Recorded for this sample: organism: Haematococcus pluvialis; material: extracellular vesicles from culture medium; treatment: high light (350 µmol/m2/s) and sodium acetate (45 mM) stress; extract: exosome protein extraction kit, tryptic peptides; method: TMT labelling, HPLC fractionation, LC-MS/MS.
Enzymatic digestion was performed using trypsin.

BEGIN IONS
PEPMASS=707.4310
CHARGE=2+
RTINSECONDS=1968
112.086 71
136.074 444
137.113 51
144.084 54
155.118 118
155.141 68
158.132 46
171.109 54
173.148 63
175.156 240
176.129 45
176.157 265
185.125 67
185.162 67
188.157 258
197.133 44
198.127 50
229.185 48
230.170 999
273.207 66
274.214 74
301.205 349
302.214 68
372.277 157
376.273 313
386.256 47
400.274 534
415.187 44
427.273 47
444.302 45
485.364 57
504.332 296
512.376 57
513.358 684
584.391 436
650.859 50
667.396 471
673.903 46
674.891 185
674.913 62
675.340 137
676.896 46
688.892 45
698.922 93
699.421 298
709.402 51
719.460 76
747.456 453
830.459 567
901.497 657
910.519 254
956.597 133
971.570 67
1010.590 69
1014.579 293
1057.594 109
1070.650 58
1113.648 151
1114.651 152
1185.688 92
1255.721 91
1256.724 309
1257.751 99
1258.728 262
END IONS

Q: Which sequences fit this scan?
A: [TMT6plex]-AVIAYYQK[TMT6plex] (confident)

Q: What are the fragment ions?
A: 136.074 Imm-Y, 230.170 whole tag, 301.205 b1+, 372.277 a2+, 376.273 y1+, 400.274 b2+, 485.364 a3+, 504.332 y2+, 513.358 b3+, 584.391 b4+, 667.396 y3+, 698.922 p-NH3++, 719.460 a5+, 747.456 b5+, 830.459 y4+, 901.497 y5+, 910.519 b6+, 1014.579 y6+, 1113.648 y7+, 1114.651 y7+ iso1

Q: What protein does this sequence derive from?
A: Small ribosomal subunit protein uS9c (HaLaN_24137, A0A6A0A244, Haematococcus lacustris), residues 89 to 96 (not unique: other genes encoding it, 1).

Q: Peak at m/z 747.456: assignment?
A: That peak, m/z 747.456, is b5+: the first 5 residues (AVIAY), charge 1+.